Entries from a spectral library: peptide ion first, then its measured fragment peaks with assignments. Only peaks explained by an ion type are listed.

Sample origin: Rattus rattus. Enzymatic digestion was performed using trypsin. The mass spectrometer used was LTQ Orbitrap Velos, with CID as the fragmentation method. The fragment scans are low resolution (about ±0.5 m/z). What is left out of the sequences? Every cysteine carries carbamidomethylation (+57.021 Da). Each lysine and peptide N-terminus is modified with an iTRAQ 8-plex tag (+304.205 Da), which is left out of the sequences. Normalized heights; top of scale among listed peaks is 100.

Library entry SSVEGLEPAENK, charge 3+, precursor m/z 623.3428
430.44   2% = b6-H2O 2+, 431.95   100% = y5 2+, 439.46   16% = b6 2+, 451.43   10% = y1
452.43   1% = y1 M+1, 494.97   3% = b7-H2O 2+, 496.42   6% = y6 2+, 503.93   12% = b7 2+
552.55   4% = b8 2+, 560.33   3% = b3-H2O, 565.41   23% = y2, 566.40   3% = y2 M+1
578.44   6% = b3, 579.43   2% = b3 M+1, 588.01   3% = b9 2+, 652.63   3% = b10 2+
694.49   12% = y3, 707.46   8% = b4, 708.54   2% = b4 M+1, 764.51   21% = b5
765.53   11% = y4, 766.65   1% = y4 M+1, 845.58   3% = y5-NH3, 862.60   47% = y5
863.59   15% = y5 M+1, 877.60   14% = b6, 878.63   5% = b6 M+1, 991.69   3% = y6
1006.63   58% = b7, 1007.60   19% = b7 M+1
Confidence: high